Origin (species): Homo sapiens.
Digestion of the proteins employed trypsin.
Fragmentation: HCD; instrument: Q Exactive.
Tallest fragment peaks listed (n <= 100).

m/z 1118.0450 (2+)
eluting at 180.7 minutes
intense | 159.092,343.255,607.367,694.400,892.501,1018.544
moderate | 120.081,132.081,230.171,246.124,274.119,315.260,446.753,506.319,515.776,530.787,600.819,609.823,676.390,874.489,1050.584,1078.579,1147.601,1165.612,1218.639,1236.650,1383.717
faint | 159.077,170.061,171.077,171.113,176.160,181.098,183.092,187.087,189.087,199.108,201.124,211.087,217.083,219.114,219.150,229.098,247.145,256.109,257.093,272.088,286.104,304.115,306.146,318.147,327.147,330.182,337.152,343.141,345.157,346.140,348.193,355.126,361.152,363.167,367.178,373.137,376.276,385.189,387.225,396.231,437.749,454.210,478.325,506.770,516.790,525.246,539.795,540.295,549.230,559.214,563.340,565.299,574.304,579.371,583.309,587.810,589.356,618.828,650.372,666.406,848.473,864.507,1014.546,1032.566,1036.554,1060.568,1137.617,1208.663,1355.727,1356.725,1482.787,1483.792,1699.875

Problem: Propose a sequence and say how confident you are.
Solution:
* (+229.16)-IYTSPTWSAFVTDSSWSA	almost certain

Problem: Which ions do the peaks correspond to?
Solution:
120.081 imm. F
159.077 y2-18
159.092 imm. W
171.077 int TS-18
171.113 int PT-28
181.098 int PT-18
189.087 int TS
199.108 int PT
201.124 int VT
217.083 int TD
219.114 int AF
219.150 int FV-28
230.171 tag ion
246.124 int WS-28
247.145 int FV
256.109 int WS-18
274.119 int WS
286.104 int TDS-18
304.115 int TDS
306.146 int SAF
315.260 a1
330.182 int FVT-18
343.141 int SSW-18
343.255 b1
345.157 y3-18
348.193 int FVT
361.152 int SSW
363.167 y3
367.178 int PTW-18
385.189 int PTW
478.325 a2
506.319 b2
579.371 a3
589.356 b3-18
607.367 b3
666.406 a4
676.390 b4-18
694.400 b4
864.507 a6
874.489 b6-18
892.501 b6
1050.584 a7
1060.568 b7-18
1078.579 b7
1137.617 a8
1147.601 b8-18
1165.612 b8
1208.663 a9
1218.639 b9-18
1236.650 b9
1355.727 a10
1356.725 a10 iso1
1383.717 b10
1482.787 b11
1483.792 b11 iso1

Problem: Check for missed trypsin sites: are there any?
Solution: It has none.